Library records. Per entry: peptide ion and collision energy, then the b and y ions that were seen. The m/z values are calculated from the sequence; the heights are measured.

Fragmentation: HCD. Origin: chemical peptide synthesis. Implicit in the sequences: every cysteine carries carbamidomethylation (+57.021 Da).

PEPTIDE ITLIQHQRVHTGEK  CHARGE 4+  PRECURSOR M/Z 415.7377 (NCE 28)
147.113 = 10 (y1)
215.139 = 31 (b2)
276.155 = 1 (y2)
328.223 = 2 (b3)
333.177 = 4 (y3)
364.528 = 2 (y9+++)
407.215 = 3 (y10+++)
413.730 = 2 (y7++)
434.225 = 8 (y4)
444.909 = 24 (y11+++)
477.759 = 11 (y8++)
482.604 = 55 (y12+++)
505.279 = 2 (b13+++)
516.286 = 65 (y13+++)
546.289 = 37 (y9++)
571.283 = 4 (y5)
610.318 = 57 (y10++)
666.860 = 100 (y11++)
670.352 = 3 (y6)
723.402 = 9 (y12++)
954.512 = 1 (y8)
1091.570 = 1 (y9)

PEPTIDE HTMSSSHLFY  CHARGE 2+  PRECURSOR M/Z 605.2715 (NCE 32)
182.081 = 5 (y1)
239.114 = 20 (b2)
329.150 = 15 (y2)
370.154 = 2 (b3)
384.658 = 100 (b7++)
441.200 = 28 (b8++)
457.186 = 2 (b4)
514.735 = 5 (b9++)
544.218 = 2 (b5)
579.293 = 2 (y4)
631.250 = 25 (b6)
768.309 = 15 (b7)
840.389 = 1 (y7)
881.393 = 3 (b8)
971.429 = 3 (y8)
1072.477 = 4 (y9)

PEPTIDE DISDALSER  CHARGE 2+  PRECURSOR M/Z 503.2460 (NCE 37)
175.119 = 25 (y1)
229.118 = 18 (b2)
304.162 = 4 (y2)
316.150 = 2 (b3)
391.194 = 21 (y3)
431.177 = 1 (b4)
504.278 = 20 (y4)
575.315 = 64 (y5)
690.342 = 21 (y6)
777.374 = 100 (y7)

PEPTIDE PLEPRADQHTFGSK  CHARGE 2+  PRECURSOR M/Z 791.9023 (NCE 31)
147.113 = 9 (y1)
211.144 = 34 (b2)
234.145 = 15 (y2)
291.166 = 54 (y3)
340.187 = 32 (b3)
438.235 = 72 (y4)
522.765 = 22 (b9++)
539.282 = 49 (y5)
573.289 = 39 (b10++)
573.786 = 26 (y10++)
593.341 = 4 (b5)
622.313 = 100 (y11++)
646.823 = 17 (b11++)
675.333 = 44 (b12++)
676.341 = 24 (y6)
686.834 = 11 (y12++)
718.849 = 34 (b13++)
743.376 = 10 (y13++)
779.405 = 87 (b7)
804.400 = 29 (y7)
907.463 = 27 (b8)
919.427 = 3 (y8)
990.464 = 4 (y9)
1044.522 = 32 (b9)
1145.570 = 15 (b10)
1146.565 = 11 (y10)
1243.618 = 24 (y11)
1292.638 = 13 (b11)
1349.660 = 6 (b12)
1372.660 = 3 (y12)
1436.692 = 2 (b13)
1485.745 = 2 (y13)

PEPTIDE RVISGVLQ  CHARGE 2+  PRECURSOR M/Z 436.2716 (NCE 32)
147.076 = 100 (y1)
256.177 = 2 (b2)
260.160 = 28 (y2)
369.261 = 2 (b3)
456.293 = 3 (b4)
513.314 = 37 (b5)
612.383 = 96 (b6)
725.467 = 47 (b7)

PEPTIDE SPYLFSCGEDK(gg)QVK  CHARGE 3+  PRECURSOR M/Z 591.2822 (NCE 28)
147.113 = 38 (y1)
185.092 = 47 (b2)
246.181 = 16 (y2)
308.692 = 4 (y4++)
348.155 = 47 (b3)
366.206 = 6 (y5++)
374.240 = 6 (y3)
459.238 = 6 (y7++)
461.239 = 22 (b4)
539.253 = 37 (y8++)
582.769 = 66 (y9++)
608.308 = 23 (b5)
616.378 = 23 (y4)
656.304 = 100 (y10++)
695.340 = 8 (b6)
712.846 = 57 (y11++)
731.405 = 48 (y5)
794.377 = 55 (y12++)
842.904 = 8 (y13++)
860.447 = 22 (y6)
912.392 = 6 (b8)
917.469 = 66 (y7)
1041.435 = 4 (b9)
1077.499 = 20 (y8)
1164.531 = 38 (y9)
1311.600 = 14 (y10)